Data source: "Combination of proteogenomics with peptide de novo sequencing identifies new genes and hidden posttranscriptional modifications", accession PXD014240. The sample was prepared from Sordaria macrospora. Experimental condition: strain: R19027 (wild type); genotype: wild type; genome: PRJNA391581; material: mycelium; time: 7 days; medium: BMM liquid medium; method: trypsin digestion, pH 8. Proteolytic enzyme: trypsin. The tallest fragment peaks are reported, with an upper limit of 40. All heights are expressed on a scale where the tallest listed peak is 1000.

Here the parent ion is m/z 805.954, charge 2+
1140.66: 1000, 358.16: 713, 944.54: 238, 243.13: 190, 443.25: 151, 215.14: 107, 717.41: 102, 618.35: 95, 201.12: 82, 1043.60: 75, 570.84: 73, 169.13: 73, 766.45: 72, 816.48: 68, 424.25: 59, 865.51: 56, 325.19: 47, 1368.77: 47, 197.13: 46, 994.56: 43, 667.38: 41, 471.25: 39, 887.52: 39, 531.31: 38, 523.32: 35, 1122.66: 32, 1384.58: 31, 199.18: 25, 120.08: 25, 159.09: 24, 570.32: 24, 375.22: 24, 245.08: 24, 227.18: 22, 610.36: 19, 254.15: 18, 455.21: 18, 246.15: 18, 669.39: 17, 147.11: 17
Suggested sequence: IEDIPVGAVVSGVVEK (confidence 0.99)
Molecular formula: C72H123N17O24
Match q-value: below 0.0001
Protein: rRNA biogenesis protein RRP5 (SMACR_00089, A0A8S8ZGI9)
Observed mass: 1609.893 Da
Assigned peaks: y12 1140.66; b3 358.16; y10 944.54; b2 243.13; a4 443.25; a2 215.14; y7 717.41; y6 618.35; y11 1043.60; y12^2+ 570.84; int(PV-CO) 169.13; y8 816.48; int(PVGAV) 424.25; int(PVGA) 325.19; y14 1368.77; int(PV) 197.13; b4 471.25; y9 887.52; y5 531.31; int(PVGAVV) 523.32; y12-H2O 1122.66; y3 375.22; int(ED) 245.08; int(PVG) 254.15; int(EDIP) 455.21; y1 147.11